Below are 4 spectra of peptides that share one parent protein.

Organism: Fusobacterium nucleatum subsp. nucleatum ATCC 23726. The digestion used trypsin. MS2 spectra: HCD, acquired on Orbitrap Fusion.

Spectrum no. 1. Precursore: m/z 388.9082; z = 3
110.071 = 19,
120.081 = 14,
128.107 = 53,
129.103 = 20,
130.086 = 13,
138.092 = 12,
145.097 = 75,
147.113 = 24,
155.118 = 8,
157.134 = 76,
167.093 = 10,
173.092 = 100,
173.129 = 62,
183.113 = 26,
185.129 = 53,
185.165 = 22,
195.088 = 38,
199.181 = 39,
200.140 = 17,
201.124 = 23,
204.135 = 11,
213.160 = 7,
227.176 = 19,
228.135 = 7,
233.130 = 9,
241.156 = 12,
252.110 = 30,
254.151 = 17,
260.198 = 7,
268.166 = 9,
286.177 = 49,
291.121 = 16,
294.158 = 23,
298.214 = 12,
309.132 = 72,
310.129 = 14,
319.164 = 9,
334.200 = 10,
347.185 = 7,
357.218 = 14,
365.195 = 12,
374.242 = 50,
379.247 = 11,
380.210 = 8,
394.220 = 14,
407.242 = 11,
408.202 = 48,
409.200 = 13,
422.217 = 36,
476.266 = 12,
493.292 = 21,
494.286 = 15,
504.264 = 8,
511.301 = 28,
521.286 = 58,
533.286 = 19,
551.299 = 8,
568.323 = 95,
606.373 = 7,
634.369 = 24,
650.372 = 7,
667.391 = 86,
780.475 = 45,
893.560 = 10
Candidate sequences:
* VTALLVGHNIK | confident, 99%
Fragment matches: 110.071 [imm(H)], 129.103 [y(1)-H2O], 130.086 [y(1)-NH3], 147.113 [y(1)], 173.129 [a(2)], 183.113 [b(2)-H2O], 201.124 [b(2)], 254.151 [b(3)-H2O], 260.198 [y(2)], 268.166 [int TAL-H2O], 286.177 [int TAL], 294.158 [int VGH], 298.214 [int ALL], 309.132 [int GHN], 334.200 [y(6)²⁺], 357.218 [y(3)-NH3], 365.195 [int HNI], 374.242 [y(3)], 407.242 [int LVGH], 408.202 [int VGHN], 422.217 [int GHNI], 493.292 [y(4)-H2O], 511.301 [y(4)], 551.299 [y(5)-NH3], 568.323 [y(5)], 667.391 [y(6)], 780.475 [y(7)], 893.560 [y(8)]

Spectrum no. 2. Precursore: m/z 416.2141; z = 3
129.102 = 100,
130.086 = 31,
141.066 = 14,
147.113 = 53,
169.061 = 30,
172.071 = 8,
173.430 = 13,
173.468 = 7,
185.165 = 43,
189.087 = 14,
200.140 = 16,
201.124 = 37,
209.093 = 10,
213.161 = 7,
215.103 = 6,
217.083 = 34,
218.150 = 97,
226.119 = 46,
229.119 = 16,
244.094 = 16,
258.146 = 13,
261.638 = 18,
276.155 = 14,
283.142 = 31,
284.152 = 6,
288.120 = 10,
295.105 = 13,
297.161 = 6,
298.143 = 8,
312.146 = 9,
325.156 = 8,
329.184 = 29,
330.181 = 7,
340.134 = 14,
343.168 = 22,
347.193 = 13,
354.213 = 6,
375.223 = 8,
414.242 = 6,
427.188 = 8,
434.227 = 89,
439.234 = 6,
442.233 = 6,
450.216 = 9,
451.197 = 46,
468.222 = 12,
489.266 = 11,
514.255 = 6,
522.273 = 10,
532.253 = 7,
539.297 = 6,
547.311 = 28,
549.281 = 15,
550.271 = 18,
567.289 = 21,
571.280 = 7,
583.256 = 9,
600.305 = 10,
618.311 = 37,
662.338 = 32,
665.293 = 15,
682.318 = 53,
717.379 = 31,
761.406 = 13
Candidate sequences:
* EGGNKVDISEAK | confident, 99%
Fragment matches: 129.102 [y(1)-H2O], 130.086 [y(1)-NH3], 147.113 [y(1)], 169.061 [b(2)-H2O], 172.071 [int GN], 189.087 [int SE-CO], 200.140 [y(2)-H2O], 201.124 [y(2)-NH3], 215.103 [int VD], 217.083 [int SE], 218.150 [y(2)], 229.119 [int DI], 244.094 [b(3)], 284.152 [b(6)-H2O²⁺], 288.120 [int SEA], 329.184 [y(3)-H2O], 347.193 [y(3)], 434.227 [y(4)], 468.222 [b(5)-H2O], 522.273 [y(10)-NH3²⁺], 547.311 [y(5)], 567.289 [b(6)-H2O], 662.338 [y(6)], 682.318 [b(7)-H2O], 761.406 [y(7)]

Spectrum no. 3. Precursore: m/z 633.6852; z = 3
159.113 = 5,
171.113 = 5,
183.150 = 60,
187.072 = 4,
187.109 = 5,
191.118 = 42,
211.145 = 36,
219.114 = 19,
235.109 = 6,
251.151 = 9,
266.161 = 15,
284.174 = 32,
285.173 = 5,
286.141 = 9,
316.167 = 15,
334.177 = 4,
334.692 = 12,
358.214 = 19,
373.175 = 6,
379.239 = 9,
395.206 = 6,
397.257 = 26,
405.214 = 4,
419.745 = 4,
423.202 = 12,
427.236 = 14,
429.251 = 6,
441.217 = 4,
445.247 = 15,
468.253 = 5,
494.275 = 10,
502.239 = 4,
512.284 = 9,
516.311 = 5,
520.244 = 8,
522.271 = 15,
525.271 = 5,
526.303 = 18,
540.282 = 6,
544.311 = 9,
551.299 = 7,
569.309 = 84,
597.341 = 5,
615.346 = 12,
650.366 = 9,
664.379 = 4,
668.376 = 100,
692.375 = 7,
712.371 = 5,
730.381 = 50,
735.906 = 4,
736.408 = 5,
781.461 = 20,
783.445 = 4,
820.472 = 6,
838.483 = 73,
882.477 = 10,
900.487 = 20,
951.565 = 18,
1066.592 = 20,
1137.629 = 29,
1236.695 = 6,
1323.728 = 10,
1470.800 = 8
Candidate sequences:
* FAPIFSVADLGIVGDLHK | confident, 99%
Fragment matches: 159.113 [int SV-CO], 171.113 [int VA], 183.150 [int PI-CO], 187.072 [int AD], 187.109 [int SV], 191.118 [a(2)], 211.145 [int PI], 219.114 [b(2)], 235.109 [int FS], 251.151 [int LH], 266.161 [y(2)-H2O], 284.174 [y(2)], 286.141 [int VAD], 316.167 [b(3)], 334.177 [int FSV], 334.692 [y(6)²⁺], 358.214 [int PIF], 373.175 [int SVAD], 397.257 [y(3)], 405.214 [int FSVA], 419.745 [y(8)²⁺], 423.202 [int GDLH], 429.251 [b(4)], 445.247 [int PIFS], 494.275 [y(4)-H2O], 512.284 [y(4)], 544.311 [int PIFSV], 551.299 [y(5)-H2O], 569.309 [y(5)], 650.366 [y(6)-H2O], 668.376 [y(6)], 735.906 [y(14)²⁺], 736.408 [y(14)²⁺ isotope], 781.461 [y(7)], 783.445 [y(15)-H2O²⁺], 820.472 [y(8)-H2O], 838.483 [y(8)], 951.565 [y(9)], 1066.592 [y(10)], 1137.629 [y(11)], 1236.695 [y(12)], 1323.728 [y(13)], 1470.800 [y(14)]

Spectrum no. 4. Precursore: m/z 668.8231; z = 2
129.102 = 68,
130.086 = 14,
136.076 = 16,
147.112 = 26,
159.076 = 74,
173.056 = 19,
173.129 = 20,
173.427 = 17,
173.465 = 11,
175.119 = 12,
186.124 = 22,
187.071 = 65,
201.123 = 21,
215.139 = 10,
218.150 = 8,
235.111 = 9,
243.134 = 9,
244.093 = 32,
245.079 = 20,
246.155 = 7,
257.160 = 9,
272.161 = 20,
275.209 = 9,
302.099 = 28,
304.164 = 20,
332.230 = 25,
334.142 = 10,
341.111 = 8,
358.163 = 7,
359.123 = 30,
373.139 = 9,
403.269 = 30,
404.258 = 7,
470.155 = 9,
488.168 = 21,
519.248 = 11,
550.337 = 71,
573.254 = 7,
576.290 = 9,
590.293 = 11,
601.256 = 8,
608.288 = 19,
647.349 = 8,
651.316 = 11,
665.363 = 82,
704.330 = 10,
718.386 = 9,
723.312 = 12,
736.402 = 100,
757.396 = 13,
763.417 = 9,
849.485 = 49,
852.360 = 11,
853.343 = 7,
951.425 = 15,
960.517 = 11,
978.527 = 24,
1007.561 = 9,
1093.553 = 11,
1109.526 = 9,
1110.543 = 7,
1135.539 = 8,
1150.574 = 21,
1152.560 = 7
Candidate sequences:
* DAGDELADFAGKK | confident, 99%
Fragment matches: 129.102 [y(1)-H2O], 130.086 [y(1)-NH3], 147.112 [y(1)], 159.076 [a(2)], 173.056 [int GD], 186.124 [int GK], 187.071 [b(2)], 215.139 [int EL-CO], 243.134 [int EL], 244.093 [b(3)], 245.079 [int DE], 257.160 [int AGK], 275.209 [y(2)], 302.099 [int GDE], 332.230 [y(3)], 334.142 [int ADF], 341.111 [b(4)-H2O], 358.163 [int DEL], 359.123 [b(4)], 373.139 [int AGDE], 403.269 [y(4)], 470.155 [b(5)-H2O], 488.168 [b(5)], 550.337 [y(5)], 573.254 [a(6)], 601.256 [b(6)], 647.349 [y(6)-H2O], 665.363 [y(6)], 718.386 [y(7)-H2O], 736.402 [y(7)], 849.485 [y(8)], 960.517 [y(9)-H2O], 978.527 [y(9)], 1093.553 [y(10)], 1150.574 [y(11)]

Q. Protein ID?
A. Electron transfer flavoprotein FAD-binding domain protein (etfA, D5RDU7).

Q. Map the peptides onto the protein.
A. DAGDELADFAGKK (46-58), VTALLVGHNIK (96-106), EGGNKVDISEAK (259-270), FAPIFSVADLGIVGDLHK (358-375).

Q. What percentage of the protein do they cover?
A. 14% coverage, from 54 of 391 residues.